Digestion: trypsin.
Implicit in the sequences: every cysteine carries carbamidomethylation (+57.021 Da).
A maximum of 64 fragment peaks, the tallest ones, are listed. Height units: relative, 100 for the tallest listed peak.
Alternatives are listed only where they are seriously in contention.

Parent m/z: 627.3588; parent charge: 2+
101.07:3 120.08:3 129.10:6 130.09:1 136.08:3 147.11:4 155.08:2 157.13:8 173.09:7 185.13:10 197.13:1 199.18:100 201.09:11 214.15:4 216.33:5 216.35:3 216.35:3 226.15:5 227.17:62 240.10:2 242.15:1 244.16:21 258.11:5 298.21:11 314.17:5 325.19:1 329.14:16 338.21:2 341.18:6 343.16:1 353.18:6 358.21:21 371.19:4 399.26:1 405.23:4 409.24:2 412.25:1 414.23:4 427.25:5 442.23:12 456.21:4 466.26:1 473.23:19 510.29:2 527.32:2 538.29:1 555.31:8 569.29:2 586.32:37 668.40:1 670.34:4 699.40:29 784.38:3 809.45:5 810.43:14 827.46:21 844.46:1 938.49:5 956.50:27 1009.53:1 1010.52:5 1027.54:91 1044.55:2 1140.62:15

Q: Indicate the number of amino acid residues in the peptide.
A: 11 residues in total.

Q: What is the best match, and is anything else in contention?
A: ILAEQILDNPK [0.99]

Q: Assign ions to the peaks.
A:
| m/z | ion |
|---|---|
| 147.11 | y1 |
| 244.16 | y2 |
| 358.21 | y3 |
| 473.23 | y4 |
| 586.32 | y5 |
| 699.40 | y6 |
| 827.46 | y7 |
| 414.23 | y7^2 |
| 956.50 | y8 |
| 1027.54 | y9 |
| 1140.62 | y10 |
| 227.17 | b2 |
| 298.21 | b3 |
| 427.25 | b4 |
| 555.31 | b5 |
| 668.40 | b6 |
| 129.10 | y1-18 |
| 130.09 | y1-17 |
| 226.15 | y2-18 |
| 341.18 | y3-17 |
| 456.21 | y4-17 |
| 569.29 | y5-17 |
| 809.45 | y7-18 |
| 810.43 | y7-17 |
| 405.23 | y7-18^2 |
| 938.49 | y8-18 |
| 1009.53 | y9-18 |
| 1010.52 | y9-17 |
| 409.24 | b4-18 |
| 538.29 | b5-17 |
| 199.18 | a2 |
| 399.26 | a4 |
| 527.32 | a5 |
| 157.13 | internal LA-28 |
| 173.09 | internal AE-28 |
| 185.13 | internal LA |
| 201.09 | internal AE |
| 214.15 | internal QI-28 |
| 240.10 | internal EQ-18 |
| 242.15 | internal QI |
| 258.11 | internal EQ |
| 314.17 | internal LAE |
| 329.14 | internal AEQ |
| 343.16 | internal LDN |
| 353.18 | internal EQI-18 |
| 371.19 | internal EQI |
| 442.23 | internal LAEQ |
| 101.07 | Imm-Q |